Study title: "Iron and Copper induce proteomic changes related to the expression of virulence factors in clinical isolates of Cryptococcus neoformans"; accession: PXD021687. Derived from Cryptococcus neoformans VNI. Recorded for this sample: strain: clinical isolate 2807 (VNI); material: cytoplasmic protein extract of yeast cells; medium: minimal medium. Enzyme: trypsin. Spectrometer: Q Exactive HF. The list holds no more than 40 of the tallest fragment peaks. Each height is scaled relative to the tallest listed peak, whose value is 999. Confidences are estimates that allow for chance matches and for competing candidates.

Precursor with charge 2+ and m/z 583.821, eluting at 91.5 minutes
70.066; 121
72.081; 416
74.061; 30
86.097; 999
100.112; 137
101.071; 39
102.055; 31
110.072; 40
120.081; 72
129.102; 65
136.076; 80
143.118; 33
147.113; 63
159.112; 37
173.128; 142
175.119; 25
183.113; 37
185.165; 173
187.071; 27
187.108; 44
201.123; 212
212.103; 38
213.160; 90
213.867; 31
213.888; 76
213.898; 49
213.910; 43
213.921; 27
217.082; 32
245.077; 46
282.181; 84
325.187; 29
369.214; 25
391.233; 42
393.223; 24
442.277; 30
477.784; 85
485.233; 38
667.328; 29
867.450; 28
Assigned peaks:
ion	m/z
y1	147.113
y5	667.328
y7	867.450
b2	201.123
y1-H2O	129.102
b2-H2O	183.113
b3-H2O	282.181
b4-H2O	369.214
a2	173.128
internal SV-CO	159.112
internal SV	187.108
internal ED-CO	217.082
internal ED	245.077
V immonium	72.081
L/I immonium	86.097
E immonium	102.055
Y immonium	136.076
Assignment: ISVSLEDLYK
Confidence: good
Other possibilities: none found
Mods: none
Calculated mass: 1165.6231 Da
Intensity explained: 65%
Bonds covered: 4 of 9
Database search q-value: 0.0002
Source protein: Chaperone regulator (CNAG_03944, J9VLJ8)
Protein positions: 117-126
Species: Cryptococcus neoformans
Precursor neutral mass: 1165.627 Da
Order not fixed by the main ion series: I1-S2, S4-L5, E6-Y9